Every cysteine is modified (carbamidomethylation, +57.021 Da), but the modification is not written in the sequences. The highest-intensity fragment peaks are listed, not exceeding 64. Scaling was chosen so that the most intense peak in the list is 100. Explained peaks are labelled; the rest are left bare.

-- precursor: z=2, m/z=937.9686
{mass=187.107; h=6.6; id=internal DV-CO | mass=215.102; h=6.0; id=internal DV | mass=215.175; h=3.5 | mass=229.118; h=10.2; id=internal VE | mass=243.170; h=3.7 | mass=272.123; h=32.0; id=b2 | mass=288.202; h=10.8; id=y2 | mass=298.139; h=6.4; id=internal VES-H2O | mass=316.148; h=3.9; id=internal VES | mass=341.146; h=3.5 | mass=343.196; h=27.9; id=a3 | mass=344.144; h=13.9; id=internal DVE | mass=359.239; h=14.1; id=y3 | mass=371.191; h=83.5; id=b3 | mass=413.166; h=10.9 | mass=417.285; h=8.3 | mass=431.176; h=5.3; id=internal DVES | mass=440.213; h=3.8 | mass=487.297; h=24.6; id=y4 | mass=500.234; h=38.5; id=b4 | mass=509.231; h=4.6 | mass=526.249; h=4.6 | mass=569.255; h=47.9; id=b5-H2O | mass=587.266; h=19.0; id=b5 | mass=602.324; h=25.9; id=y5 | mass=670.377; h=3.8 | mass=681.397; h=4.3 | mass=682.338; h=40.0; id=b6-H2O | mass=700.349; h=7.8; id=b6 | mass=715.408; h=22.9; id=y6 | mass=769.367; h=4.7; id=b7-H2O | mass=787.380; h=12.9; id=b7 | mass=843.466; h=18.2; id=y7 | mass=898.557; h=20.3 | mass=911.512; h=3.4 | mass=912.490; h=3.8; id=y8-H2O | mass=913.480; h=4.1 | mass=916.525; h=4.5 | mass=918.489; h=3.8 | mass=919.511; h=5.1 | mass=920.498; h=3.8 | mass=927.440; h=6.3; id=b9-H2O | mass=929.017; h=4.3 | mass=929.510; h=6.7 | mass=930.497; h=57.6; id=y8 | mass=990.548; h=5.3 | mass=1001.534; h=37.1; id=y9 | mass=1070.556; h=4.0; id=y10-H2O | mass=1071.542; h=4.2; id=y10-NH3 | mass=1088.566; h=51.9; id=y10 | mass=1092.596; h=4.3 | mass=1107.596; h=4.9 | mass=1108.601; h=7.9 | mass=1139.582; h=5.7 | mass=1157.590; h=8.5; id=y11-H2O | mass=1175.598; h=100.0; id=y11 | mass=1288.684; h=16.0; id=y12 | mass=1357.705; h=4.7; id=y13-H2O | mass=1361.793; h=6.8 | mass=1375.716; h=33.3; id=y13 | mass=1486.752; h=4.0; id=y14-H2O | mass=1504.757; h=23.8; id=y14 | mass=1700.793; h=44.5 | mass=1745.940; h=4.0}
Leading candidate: (+43.01)-IDVESLSSASQLDQALR
Confidence: confident
Modifications: carbamylation on the N-terminus
Elemental formula: C77H131N23O31
Matched intensity: 81%
Backbone bonds with an ion: 14 of 16
Residues the ladder does not order: I1-D2, L16-R17

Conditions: The sample comes from Homo sapiens. Conditions of this sample: strain: BT-474; material: cultured breast cancer cells; extract: full proteome, hydrophilic strong anion exchange fractionation; fraction: 12. The protease used was trypsin. The fragmentation method was HCD.